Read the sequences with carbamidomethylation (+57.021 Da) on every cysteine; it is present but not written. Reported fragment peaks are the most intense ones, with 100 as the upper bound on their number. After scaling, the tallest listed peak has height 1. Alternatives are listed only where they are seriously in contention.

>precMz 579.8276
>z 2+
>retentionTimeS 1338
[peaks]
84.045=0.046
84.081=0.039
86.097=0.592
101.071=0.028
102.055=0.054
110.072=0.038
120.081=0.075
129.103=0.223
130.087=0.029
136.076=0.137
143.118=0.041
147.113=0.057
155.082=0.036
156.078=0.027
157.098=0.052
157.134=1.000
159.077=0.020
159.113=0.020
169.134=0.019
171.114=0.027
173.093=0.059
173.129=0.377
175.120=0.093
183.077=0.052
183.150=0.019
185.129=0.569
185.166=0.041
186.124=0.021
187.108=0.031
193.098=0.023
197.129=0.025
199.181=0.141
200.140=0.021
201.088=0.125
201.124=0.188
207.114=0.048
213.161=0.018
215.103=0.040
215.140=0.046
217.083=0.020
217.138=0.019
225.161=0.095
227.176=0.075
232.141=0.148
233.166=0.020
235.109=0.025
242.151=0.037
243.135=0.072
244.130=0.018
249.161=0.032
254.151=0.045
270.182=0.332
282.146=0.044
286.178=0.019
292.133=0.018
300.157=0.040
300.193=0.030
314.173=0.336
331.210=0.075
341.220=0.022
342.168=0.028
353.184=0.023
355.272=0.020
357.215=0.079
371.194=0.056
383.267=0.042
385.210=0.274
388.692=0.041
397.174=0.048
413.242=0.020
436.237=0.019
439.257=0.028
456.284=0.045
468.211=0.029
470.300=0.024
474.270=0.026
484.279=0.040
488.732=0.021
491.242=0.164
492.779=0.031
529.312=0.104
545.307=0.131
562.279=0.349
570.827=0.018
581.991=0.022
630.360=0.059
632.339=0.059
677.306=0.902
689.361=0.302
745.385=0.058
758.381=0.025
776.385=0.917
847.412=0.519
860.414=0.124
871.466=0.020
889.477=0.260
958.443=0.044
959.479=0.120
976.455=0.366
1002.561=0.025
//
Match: GVILSGSPSSVR (very strong)
Molecular formula: C49H87N15O17
Theoretical neutral mass: 1157.6404 Da
Mass error: +0.2 ppm
Cleavages seen: 7 of 11
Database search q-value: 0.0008
Precursor neutral mass: 1157.641 Da
Peak annotations: 86.097 [imm. L/I], 129.103 [a(2)], 157.098 [b(2)], 175.120 [y(1)], 270.182 [b(3)], 355.272 [a(4)], 371.194 [int PSSV], 383.267 [b(4)], 436.237 [y(9)-18^2+], 470.300 [b(5)], 492.779 [y(10)-18^2+], 545.307 [y(5)], 570.827 [precursor-18^2+], 632.339 [y(6)], 689.361 [y(7)], 758.381 [y(8)-18], 871.466 [y(9)-18], 889.477 [y(9)], 1002.561 [y(10)]
Looks chimeric with: ALEAVDACVGR, charge 2, m/z 580.79; its peaks: 185.129 [b(2)], 232.141 [y(2)], 314.173 [b(3)], 331.210 [y(3)], 385.210 [b(4)], 484.279 [b(5)], 491.242 [y(4)], 562.279 [y(5)], 677.306 [y(6)], 847.412 [y(8)], 976.455 [y(9)]

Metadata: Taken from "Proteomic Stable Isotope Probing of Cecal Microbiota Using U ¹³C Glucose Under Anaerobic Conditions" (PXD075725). Recorded for this sample: organism: mouse cecal microbiota; treatment: 100% U-13C glucose labelling; medium: deoxygenated M9 medium with 0.3 g/L sodium thioglycolate; setting: anaerobic incubation. The digesting enzyme was trypsin. Tandem mass spectra were obtained on Orbitrap Fusion Lumos by means of HCD fragmentation.